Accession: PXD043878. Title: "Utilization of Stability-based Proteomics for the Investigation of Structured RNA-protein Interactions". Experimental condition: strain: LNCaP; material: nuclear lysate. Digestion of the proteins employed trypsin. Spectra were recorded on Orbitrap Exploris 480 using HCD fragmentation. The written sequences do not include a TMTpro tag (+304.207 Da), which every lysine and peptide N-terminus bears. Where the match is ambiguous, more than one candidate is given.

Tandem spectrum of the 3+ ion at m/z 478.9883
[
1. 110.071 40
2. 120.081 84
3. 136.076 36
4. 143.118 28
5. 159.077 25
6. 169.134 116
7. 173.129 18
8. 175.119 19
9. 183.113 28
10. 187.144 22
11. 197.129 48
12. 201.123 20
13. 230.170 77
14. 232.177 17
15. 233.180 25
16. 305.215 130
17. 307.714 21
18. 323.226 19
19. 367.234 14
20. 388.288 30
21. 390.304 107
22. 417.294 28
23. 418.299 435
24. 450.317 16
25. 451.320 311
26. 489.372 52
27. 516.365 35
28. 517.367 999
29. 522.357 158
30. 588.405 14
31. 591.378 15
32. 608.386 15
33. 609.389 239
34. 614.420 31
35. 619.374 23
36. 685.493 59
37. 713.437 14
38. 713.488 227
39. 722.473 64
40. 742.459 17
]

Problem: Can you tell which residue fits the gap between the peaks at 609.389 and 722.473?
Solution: Measured gap 113.084 versus residue mass 113.084: a match to leucine or isoleucine (L/I).

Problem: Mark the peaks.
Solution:
- int. SA, 159.08
- int. VP-CO, 169.13
- int. LS-CO, 173.13
- int. LS-H2O, 183.11
- int. VP, 197.13
- int. LS, 201.12
- whole tag, 305.22
- a1, 390.30
- b1, 418.30
- y1, 451.32
- a2, 489.37
- b2, 517.37
- y2, 522.36
- y3-H2O, 591.38
- y3, 609.39
- b3, 614.42
- a4, 685.49
- b4, 713.49
- y4, 722.47

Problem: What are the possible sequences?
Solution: LVPVLSAK, confident

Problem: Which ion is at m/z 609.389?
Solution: m/z 609.389: y3, the last 3 residues (SAK), charge 1+.

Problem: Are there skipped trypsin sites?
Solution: There are none.

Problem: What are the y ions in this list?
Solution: y1, y2, y3 and y4.

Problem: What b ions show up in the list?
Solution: b1, b2, b3 and b4.